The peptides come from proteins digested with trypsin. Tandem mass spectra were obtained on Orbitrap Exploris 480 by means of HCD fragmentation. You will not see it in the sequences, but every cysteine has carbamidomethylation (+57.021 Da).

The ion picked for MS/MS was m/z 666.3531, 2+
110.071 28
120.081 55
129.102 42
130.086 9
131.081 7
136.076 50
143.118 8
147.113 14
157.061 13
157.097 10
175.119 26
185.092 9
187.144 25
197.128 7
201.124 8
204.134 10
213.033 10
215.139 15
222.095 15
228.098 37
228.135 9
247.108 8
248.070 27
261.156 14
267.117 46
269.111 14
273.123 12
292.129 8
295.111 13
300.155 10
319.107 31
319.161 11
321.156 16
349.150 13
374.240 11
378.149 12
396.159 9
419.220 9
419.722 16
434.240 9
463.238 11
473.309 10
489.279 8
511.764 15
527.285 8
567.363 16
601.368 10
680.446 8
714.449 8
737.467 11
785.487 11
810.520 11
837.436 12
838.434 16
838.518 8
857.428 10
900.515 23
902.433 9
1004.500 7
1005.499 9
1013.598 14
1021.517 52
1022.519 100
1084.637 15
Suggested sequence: SCALDAIQVLNK 99%
Chemical formula: C56H98N16O19S
Mass error: +0.1 ppm
Intensity explained: 22%
Precursor neutral mass: 1330.692 Da
Cleavage: one end was not made by the enzyme
Order taken from the database: S1-C2
Fragment annotation: 129.102 -> y1-H2O | 130.086 -> y1-NH3 | 147.113 -> y1 | 248.070 -> b2 | 261.156 -> y2 | 319.107 -> b3 | 374.240 -> y3 | 473.309 -> y4 | 601.368 -> y5 | 714.449 -> y6 | 785.487 -> y7 | 900.515 -> y8 | 1013.598 -> y9 | 1084.637 -> y10